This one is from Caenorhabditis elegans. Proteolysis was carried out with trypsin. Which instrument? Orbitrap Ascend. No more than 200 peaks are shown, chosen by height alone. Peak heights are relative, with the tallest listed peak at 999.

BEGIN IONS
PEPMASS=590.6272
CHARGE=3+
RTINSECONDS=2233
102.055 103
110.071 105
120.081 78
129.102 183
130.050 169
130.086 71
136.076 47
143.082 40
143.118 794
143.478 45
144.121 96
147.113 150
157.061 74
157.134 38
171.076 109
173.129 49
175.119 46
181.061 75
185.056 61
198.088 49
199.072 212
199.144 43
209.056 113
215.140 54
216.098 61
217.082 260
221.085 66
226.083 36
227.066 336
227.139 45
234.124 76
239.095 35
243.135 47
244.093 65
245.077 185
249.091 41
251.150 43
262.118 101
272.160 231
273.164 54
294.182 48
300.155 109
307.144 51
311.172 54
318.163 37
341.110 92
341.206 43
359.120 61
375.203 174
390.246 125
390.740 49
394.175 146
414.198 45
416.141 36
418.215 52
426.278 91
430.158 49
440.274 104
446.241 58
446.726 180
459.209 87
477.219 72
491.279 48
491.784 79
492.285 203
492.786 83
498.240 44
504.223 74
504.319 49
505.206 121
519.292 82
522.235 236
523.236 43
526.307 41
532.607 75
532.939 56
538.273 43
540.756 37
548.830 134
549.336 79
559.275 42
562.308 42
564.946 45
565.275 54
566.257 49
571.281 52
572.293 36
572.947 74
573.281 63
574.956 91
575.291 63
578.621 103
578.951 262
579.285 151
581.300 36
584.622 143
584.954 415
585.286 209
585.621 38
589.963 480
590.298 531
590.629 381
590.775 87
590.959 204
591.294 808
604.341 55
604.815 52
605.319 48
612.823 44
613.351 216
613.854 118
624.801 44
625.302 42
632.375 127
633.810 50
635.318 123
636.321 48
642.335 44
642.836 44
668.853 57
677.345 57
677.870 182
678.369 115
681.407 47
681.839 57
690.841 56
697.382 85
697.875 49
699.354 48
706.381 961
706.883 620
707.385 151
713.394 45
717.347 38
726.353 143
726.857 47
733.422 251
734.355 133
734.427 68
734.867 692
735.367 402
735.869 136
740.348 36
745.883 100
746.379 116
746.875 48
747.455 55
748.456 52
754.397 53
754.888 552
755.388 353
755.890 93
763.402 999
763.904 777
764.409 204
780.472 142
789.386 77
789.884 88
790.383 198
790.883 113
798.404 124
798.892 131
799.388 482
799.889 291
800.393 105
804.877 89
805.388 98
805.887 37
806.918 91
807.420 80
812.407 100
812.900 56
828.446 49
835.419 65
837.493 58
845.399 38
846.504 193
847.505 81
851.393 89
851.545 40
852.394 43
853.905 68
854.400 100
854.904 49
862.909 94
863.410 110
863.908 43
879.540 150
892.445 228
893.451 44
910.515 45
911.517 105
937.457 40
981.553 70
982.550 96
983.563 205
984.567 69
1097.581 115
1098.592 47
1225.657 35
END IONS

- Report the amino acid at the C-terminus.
  K (lysine).

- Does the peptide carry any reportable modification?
  Yes, record acetylation on the N-terminus.

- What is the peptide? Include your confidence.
  (ac)-DSNGEEIHLTLESRK, 85% / other, 15%

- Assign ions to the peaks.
  147.113: y1, 390.246: y3, 519.292: y4, 632.375: y5, 733.422: y6, 846.504: y7, 983.563: y8, 492.285: y8^2+, 548.830: y9^2+, 613.351: y10^2+, 677.870: y11^2+, 706.381: y12^2+, 763.402: y13^2+, 806.918: y14^2+, 245.077: b2, 359.120: b3, 416.141: b4, 129.102: y1-18, 130.086: y1-17, 604.341: y10-18^2+, 697.382: y12-18^2+, 754.397: y13-18^2+, 754.888: y13-17^2+, 798.404: y14-17^2+, 227.066: b2-18, 341.110: b3-18, 130.050: a1, 217.082: a2, 584.622: prec-18^3+, 584.954: prec-17^3+, 590.629: prec^3+, 215.140: internal-LT, 243.135: internal-EI, 251.150: internal-IH, 430.158: internal-NGEE, 102.055: immonium E, 110.071: immonium H, 492.786: y8^2+ iso1, 549.336: y9^2+ iso1, 585.286: prec-17^3+ iso1, 585.621: prec-17^3+ iso2, 590.959: prec^3+ iso1, 613.854: y10^2+ iso1, 678.369: y11^2+ iso1, 706.883: y12^2+ iso1, 707.385: y12^2+ iso2, 734.427: y6 iso1, 755.388: y13-17^2+ iso1, 755.890: y13-17^2+ iso2, 763.904: y13^2+ iso1, 764.409: y13^2+ iso2, 807.420: y14^2+ iso1, 847.505: y7 iso1, 984.567: y8 iso1

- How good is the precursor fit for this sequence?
  The expected m/z is 590.6270, making the error +0.3 ppm.

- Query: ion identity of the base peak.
  What appears at m/z 763.402 is y13^2+, namely the last 13 residues (NGEEIHLTLESRK), charge 2+.

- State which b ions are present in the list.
  b2, b3 and b4.